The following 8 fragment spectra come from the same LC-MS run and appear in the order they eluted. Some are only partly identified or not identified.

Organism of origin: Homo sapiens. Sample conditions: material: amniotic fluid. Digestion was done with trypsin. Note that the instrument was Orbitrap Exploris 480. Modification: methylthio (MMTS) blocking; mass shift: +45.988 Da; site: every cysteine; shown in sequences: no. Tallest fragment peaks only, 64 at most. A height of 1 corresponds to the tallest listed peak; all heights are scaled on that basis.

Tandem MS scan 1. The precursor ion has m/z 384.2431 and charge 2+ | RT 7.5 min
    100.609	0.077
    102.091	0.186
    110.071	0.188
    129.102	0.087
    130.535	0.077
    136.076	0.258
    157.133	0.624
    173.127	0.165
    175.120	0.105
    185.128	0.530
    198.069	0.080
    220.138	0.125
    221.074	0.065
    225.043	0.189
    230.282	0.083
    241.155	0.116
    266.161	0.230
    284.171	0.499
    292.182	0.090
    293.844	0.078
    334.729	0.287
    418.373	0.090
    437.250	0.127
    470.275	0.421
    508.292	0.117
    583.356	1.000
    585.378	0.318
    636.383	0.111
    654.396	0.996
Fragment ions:
284.171	y2 +HK
470.275	y4 +SV
583.356	y5 +L
292.182	y5^2
654.396	y6 +A
185.128	b2 +IA
129.102	y1-18
266.161	y2-18
636.383	y6-18
157.133	a2
437.250	internal LSVH
110.071	H immonium
Candidates:
1) IALSVHK	0.95
Calculated monoisotopic mass: 766.4701 Da; Backbone bonds with an ion: 4 of 6; Source protein: Collagen alpha-1(V) chain (COL5A1, P20908)

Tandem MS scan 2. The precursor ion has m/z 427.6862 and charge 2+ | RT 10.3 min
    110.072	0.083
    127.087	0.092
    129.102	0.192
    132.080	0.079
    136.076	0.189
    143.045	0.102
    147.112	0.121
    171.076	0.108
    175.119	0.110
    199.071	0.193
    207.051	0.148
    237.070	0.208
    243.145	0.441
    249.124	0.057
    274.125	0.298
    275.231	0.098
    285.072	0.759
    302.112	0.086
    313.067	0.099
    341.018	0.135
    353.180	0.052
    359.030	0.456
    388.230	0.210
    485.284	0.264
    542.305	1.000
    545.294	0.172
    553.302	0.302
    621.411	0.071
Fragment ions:
175.119	y1 +R
388.230	y4 +GVG
485.284	y5 +P
243.145	y5^2
542.305	y6 +G
313.067	b2 +CY
285.072	a2
136.076	Y immonium
Candidates:
1) CYGPGVGR	0.95
Calculated monoisotopic mass: 853.3575 Da; Backbone bonds with an ion: 4 of 7; Source protein: CD5 antigen-like (CD5L, O43866)

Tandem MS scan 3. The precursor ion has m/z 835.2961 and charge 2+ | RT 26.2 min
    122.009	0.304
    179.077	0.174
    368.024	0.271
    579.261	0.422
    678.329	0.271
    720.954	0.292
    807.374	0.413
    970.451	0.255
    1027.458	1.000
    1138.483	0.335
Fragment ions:
579.261	y5
678.329	y6 +V
807.374	y7 +E
1027.458	y9 +GY
1138.483	y10-17
368.024	b3-18
122.009	a1
Candidates:
1) CSCEQGYEVTSDEK	0.90
Calculated monoisotopic mass: 1668.5776 Da; Backbone bonds with an ion: 4 of 13; Source protein: Latent-transforming growth factor beta-binding protein 2 (LTBP2, Q14767)

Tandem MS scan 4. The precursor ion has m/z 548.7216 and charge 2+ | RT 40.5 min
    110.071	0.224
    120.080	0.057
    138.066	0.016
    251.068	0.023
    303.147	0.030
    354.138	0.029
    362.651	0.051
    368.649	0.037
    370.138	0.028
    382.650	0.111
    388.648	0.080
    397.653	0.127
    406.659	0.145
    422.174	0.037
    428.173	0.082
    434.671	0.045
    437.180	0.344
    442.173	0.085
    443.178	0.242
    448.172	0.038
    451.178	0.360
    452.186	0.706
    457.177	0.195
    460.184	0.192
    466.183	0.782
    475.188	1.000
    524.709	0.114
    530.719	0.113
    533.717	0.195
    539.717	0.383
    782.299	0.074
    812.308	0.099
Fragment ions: no ion series assigned
Candidates: none found

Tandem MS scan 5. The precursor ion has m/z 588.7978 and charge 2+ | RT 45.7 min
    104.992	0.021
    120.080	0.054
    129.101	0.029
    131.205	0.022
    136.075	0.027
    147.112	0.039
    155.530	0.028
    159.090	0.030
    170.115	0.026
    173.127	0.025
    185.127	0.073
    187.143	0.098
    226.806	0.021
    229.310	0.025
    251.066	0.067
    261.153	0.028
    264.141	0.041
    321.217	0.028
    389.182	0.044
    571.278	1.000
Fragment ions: no ion series assigned
Candidates: none found

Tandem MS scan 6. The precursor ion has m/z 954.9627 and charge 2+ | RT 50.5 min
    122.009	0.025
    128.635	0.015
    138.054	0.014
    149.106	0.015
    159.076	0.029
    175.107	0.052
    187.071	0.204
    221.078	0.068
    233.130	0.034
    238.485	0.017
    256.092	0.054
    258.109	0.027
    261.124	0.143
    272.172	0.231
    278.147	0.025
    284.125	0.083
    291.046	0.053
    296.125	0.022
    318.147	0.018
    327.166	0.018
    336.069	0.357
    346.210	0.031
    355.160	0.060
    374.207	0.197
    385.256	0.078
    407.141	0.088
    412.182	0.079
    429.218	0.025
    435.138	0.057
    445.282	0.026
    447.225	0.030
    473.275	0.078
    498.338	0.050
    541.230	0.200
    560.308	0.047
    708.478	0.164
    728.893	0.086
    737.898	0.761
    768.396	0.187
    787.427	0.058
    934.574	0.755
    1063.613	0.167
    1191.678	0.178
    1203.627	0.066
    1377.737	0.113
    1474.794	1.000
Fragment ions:
272.172	y2 +PR
385.256	y3 +I
498.338	y4 +L
708.478	y6 +PI
934.574	y8 +PE
1063.613	y9 +E
1191.678	y10 +Q
1377.737	y12 +GE
1474.794	y13 +P
737.898	y13^2
787.427	y14^2 +V
187.071	b2 +GE
336.069	b3 +C
435.138	b4 +V
728.893	y13-18^2
159.076	a2
407.141	a4
258.109	internal EQ
284.125	internal PGE
355.160	internal QEP
412.182	internal PGEQ
Candidates:
1) GECVPGEQEPEPILIPR	0.99
Calculated monoisotopic mass: 1907.9121 Da; Backbone bonds with an ion: 11 of 16; Source protein: Protein AMBP (AMBP, P02760)

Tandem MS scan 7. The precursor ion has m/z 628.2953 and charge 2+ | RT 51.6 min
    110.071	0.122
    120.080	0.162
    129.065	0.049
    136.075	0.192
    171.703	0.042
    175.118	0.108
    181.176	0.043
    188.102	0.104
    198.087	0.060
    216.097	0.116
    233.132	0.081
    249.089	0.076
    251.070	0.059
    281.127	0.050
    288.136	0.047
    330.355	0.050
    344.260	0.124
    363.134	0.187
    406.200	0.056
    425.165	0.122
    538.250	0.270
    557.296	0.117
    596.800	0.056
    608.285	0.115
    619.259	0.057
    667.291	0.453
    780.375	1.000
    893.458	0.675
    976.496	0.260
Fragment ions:
175.118	y1 +R
425.165	y3 +CT
538.250	y4 +I
667.291	y5 +E
780.375	y6 +L
893.458	y7 +I
216.097	b2 +NT
363.134	b3 +M(ox)
976.496	y8-64
198.087	b2-18
188.102	a2
249.089	internal TM(ox)
Candidates:
1) NTM(ox)ILEICTR	0.99
Calculated monoisotopic mass: 1254.5771 Da; Backbone bonds with an ion: 7 of 9; Source protein: Complement C3 (C3, P01024)

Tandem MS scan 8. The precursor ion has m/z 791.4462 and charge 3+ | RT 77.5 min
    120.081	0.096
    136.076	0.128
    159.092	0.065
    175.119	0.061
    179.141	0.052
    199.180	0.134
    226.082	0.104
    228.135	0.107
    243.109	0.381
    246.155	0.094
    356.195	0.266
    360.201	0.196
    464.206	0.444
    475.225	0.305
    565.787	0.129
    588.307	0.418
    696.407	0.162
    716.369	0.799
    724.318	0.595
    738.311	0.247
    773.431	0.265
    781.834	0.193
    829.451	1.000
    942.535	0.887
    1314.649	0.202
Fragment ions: no ion series assigned
Candidates: not identified